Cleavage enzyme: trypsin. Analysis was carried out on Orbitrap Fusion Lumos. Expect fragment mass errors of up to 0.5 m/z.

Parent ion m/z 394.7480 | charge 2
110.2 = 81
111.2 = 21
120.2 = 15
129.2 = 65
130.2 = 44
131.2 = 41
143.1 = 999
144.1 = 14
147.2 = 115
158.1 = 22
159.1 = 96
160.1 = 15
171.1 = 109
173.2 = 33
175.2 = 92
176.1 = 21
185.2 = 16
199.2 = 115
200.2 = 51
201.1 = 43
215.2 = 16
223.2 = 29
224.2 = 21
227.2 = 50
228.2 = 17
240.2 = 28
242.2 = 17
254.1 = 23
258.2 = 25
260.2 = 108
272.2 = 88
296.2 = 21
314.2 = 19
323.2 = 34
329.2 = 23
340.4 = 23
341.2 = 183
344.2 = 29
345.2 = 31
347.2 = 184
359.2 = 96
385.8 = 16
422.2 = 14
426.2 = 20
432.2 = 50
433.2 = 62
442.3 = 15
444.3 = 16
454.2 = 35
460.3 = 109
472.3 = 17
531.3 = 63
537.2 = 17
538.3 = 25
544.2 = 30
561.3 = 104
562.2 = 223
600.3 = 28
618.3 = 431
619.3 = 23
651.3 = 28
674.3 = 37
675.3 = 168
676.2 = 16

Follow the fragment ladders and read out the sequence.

Since the precursor at m/z 394.7480 has charge 2+, its neutral mass is 787.481 Da.

y series, read from the C-terminus, starting from water plus a proton (19.018):
y1 147.2: +128.2 = K/Q
y2 260.2: +113.0 = L/I
y3 347.2: +87.0 = S
y4 460.3: +113.1 = L/I
y5 531.3: +71.0 = A
y6 618.3: +87.0 = S
Subtracting the last y ion from MH+: 170.2 = a gap that could be A + V, or G + L/I

b ions in order from the N-terminus, measured from a proton (1.007):
b2 171.1: +170.1 = a gap that could be A + V, or G + L/I
b3 258.2: +87.1 = S

These singly charged ions give only part of the sequence: {170.1}SALSL(K/Q). Each L may be isoleucine.

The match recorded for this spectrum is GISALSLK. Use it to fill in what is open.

GI accounts for the 170.1 gap (calc. 170.106).
Whole peptide: calculated 787.480 Da, measured 787.481.

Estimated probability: 0.99
Annotated peaks:
| m/z | ion |
|---|---|
| 143.1 | a2 |
| 147.2 | y1 |
| 171.1 | b2 |
| 240.2 | b3-H2O |
| 258.2 | b3 |
| 260.2 | y2 |
| 347.2 | y3 |
| 460.3 | y4 |
| 531.3 | y5 |
| 600.3 | y6-H2O |
| 618.3 | y6 |
| 619.3 | y6+i |